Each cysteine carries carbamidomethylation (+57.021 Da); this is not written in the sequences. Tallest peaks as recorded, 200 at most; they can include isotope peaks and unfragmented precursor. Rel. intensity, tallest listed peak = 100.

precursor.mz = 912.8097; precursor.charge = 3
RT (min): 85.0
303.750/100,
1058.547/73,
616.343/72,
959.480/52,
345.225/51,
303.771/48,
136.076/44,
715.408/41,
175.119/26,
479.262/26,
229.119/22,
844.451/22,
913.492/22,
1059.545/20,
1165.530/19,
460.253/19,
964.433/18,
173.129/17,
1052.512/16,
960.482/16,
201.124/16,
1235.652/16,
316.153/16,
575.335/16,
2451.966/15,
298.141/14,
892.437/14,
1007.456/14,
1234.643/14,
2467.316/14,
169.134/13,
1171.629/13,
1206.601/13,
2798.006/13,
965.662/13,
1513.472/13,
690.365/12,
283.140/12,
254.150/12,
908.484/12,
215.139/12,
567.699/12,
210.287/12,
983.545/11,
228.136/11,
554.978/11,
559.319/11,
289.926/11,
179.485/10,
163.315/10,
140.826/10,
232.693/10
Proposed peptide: LDSLTTSFGFPVGAATLVDEVGVDVAR (confidence 90%)
Modified residues: none
Molecular formula: C122H194N30O41
Calculated mass: 2735.4018 Da
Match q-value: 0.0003
Observed mass: 2735.407 Da
Explained peaks:
175.119	y_1
201.124	a_2
215.139	internal LT
228.136	internal VGA
229.119	b_2
254.150	internal PVG
298.141	b_3-H2O
316.153	b_3
345.225	y_3
460.253	y_4
559.319	y_5
616.343	y_6
715.408	y_7
844.451	y_8
959.480	y_9
960.482	y_9 13C
1058.547	y_10
1059.545	y_10 13C
1171.629	y_11

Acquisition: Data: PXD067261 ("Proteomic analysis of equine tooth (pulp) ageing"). organism=Equus caballus. Label-free proteomics of horse cheek tooth dental pulp to characterise protein changes with ageing and dental disease. Teeth came from mature adult, old healthy and diseased (apical infection) horses, with old healthy teeth as age-matched controls for disease. Recorded for this sample: material: dental pulp of cheek tooth; extract: guanidine hydrochloride extract. Digest: trypsin. Measured on Q Exactive HF.